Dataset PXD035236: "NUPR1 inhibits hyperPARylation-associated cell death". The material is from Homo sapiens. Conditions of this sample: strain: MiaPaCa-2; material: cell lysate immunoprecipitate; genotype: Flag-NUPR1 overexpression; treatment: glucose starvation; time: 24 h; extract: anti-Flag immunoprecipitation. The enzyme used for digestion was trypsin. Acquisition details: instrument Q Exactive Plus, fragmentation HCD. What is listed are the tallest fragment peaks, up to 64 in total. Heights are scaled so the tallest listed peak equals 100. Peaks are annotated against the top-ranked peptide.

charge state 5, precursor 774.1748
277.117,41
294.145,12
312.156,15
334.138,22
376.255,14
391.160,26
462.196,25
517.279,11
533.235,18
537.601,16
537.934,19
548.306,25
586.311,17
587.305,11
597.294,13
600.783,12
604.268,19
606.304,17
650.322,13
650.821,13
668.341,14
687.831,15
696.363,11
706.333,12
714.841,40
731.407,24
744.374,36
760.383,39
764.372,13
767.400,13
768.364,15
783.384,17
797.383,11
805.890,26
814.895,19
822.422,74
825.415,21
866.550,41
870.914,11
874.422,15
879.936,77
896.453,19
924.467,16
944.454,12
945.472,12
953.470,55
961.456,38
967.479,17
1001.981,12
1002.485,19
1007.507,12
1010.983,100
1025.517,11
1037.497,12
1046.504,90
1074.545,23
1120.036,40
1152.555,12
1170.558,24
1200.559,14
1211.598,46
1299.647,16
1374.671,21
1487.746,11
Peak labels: 376.255 = y3 | 548.306 = y5 | 760.383 = y7 | 874.422 = y8 | 961.456 = y9 | 1074.545 = y10 | 1211.598 = y11 | 606.304 = y11++ | 1374.671 = y12 | 687.831 = y12++ | 1487.746 = y13 | 744.374 = y13++ | 822.422 = y15++ | 879.936 = y16++ | 953.470 = y17++ | 1010.983 = y18++ | 1046.504 = y19++ | 1120.036 = y20++ | 1170.558 = y21++ | 277.117 = b2 | 391.160 = b3 | 462.196 = b4 | 533.235 = b5 | 604.268 = b6 | 1200.559 = b12 | 600.783 = b12++ | 1299.647 = b13 | 650.322 = b13++ | 714.841 = b14++ | 764.372 = b15++ | 814.895 = b16++ | 597.294 = y11-H2O++ | 944.454 = y17-H2O++ | 1001.981 = y18-H2O++ | 1037.497 = y19-H2O++ | 706.333 = b14-NH3++ | 805.890 = b16-H2O++ | 334.138 = internal-FAD | 650.821 = b13++ isotope | 1002.485 = y18-H2O++ isotope
Best hit: FENAAAGNKPEAVEVTFADFDGVLYHISNPN(+0.98)GDKTK
Estimated probability: 98%
Modifications: deamidation on N31 | Molecular formula: C172H256N44O58 | Theoretical neutral mass: 3865.8435 Da | Share of listed intensity explained: 75% | Cleavages seen: 24 of 35 | Protein: Actin-related protein 2/3 complex subunit 2 (ARPC2, O15144) | Protein positions: 19-54 | Protein's organism: Homo sapiens | Residues whose order the peaks leave open: F1-E2, G7-A12, G22-V23, P30-N31, G32-D33, K34-K36